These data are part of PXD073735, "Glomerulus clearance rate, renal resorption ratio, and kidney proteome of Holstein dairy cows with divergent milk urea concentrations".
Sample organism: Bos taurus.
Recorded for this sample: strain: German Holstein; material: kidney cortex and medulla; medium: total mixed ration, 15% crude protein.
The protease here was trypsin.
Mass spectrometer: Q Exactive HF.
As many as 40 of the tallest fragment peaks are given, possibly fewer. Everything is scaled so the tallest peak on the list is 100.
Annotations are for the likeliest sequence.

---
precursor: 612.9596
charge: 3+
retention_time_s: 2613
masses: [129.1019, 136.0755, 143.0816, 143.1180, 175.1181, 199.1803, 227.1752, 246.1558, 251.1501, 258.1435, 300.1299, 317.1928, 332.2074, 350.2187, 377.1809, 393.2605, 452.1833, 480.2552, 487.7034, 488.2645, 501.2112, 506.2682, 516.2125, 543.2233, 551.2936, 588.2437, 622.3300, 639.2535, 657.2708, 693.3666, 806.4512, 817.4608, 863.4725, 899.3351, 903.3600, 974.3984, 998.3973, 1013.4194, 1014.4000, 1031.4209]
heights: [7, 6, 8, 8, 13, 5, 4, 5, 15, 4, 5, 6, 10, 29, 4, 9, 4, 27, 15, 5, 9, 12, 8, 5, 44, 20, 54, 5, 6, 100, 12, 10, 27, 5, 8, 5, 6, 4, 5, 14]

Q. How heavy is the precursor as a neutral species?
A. The calculation (m/z − 1.00728) × 3 returns 1835.857 Da.

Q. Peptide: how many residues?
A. 19 residues.

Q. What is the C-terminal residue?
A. That is arginine (R).

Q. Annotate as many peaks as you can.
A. y7 at 693.3666 | y6 at 622.3300 | y5 at 551.2936 | b3 at 350.2187 | y9 at 863.4725 | y4 at 480.2552 | b5 at 588.2437 | b10++ at 487.7034 | b2 at 251.1501 | b11 at 1031.4209 | y1 at 175.1181 | y8 at 806.4512 | b3-H2O at 332.2074 | b4 at 501.2112 | b11++ at 516.2125 | b9 at 903.3600 | internal-AA at 143.0816 | immonium Y at 136.0755 | b6-H2O at 657.2708 | y3 at 317.1928 | b10 at 974.3984 | b11-NH3 at 1014.4000 | y2 at 246.1558 | internal-GGNA at 300.1299 | internal-AAAY at 377.1809 | b9++ at 452.1833

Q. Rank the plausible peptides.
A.
1) HLVC(+47.98)SSGGNAGIAAAYAAR [0.90]

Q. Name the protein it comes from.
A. L-serine deaminase (SDSL, A5PKH5), residues 66 to 84.

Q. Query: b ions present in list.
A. b2, b3, b4, b5, b9, b10 and b11.

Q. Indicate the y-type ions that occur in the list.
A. y1, y2, y3, y4, y5, y6, y7, y8 and y9.